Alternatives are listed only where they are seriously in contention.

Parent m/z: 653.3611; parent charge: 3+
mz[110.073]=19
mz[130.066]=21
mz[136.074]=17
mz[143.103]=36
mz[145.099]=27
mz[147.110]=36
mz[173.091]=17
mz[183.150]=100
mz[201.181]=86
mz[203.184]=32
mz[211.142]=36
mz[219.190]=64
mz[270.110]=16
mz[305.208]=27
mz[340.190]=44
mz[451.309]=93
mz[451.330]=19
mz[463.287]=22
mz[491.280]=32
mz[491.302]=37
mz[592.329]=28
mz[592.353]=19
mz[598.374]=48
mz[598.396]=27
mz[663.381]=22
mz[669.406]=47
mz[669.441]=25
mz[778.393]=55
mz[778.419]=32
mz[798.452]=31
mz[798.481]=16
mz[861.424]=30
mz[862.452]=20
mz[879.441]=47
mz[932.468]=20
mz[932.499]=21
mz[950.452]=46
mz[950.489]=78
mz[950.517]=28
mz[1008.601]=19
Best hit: (itraq8)-WTADTAPIEAFK(itraq8)
Assignment confidence: 99%
Alternative assignments: n/a
PTMs: an iTRAQ 8-plex tag on the N-terminus and an iTRAQ 8-plex tag on K12 | Monoisotopic mass: 1957.0770 Da | Mass error: -7.9 ppm | Bond coverage: 10 of 11 | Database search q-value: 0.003 | Order taken from the database: P7-I8
Assigned peaks: 305.208 cleaved tag, 451.309 y1, 463.287 a1, 491.302 b1, 592.329 b2, 598.396 y2, 663.381 b3, 669.406 y3, 778.393 b4, 798.452 y4, 861.424 b5-18, 879.441 b5, 932.468 b6-18, 950.489 b6, 1008.601 y6

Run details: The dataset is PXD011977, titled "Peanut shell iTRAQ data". Sample: Arachis hypogaea. Sample conditions: run type: fraction series; material: shell; extract: high-pH reversed-phase peptide fraction; itraq channels: mixed treatment conditions. The protease here was trypsin. Instrument | TripleTOF 5600.